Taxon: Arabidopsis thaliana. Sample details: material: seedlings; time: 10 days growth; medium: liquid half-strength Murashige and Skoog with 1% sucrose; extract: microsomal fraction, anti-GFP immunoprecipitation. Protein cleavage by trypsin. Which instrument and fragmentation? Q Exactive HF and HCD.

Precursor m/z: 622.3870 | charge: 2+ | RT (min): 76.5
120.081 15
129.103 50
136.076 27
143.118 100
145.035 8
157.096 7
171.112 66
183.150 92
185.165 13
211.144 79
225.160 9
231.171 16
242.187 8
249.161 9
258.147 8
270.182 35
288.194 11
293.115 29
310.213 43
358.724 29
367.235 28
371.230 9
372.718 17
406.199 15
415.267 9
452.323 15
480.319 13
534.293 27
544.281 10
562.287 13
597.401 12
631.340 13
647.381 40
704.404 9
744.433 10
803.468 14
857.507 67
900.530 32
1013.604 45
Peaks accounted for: [(231.171, "y(2)"), (288.194, "y(3)"), (597.401, "y(6)"), (242.187, "b(2)"), (371.230, "b(3)"), (534.293, "b(4)"), (647.381, "b(5)"), (744.433, "b(6)"), (372.718, "b(6)++"), (857.507, "b(7)"), (1013.604, "b(9)"), (270.182, "y(3)-H2O"), (225.160, "b(2)-NH3"), (310.213, "PIV internal"), (367.235, "PIVG internal"), (406.199, "EYL internal"), (480.319, "PIVGL internal"), (136.076, "imm. Y")]
Peptide: IKEYLPIVGLV (firm, 99%)
Mods: none
Formula: C61H102N12O15
Calculated mass: 1242.7588 Da
Bonds covered: 8 of 10
Neutral mass: 1242.759 Da
Cleavage: one end was not made by the enzyme
Order not shown by the fragments: I1-K2, L10-V11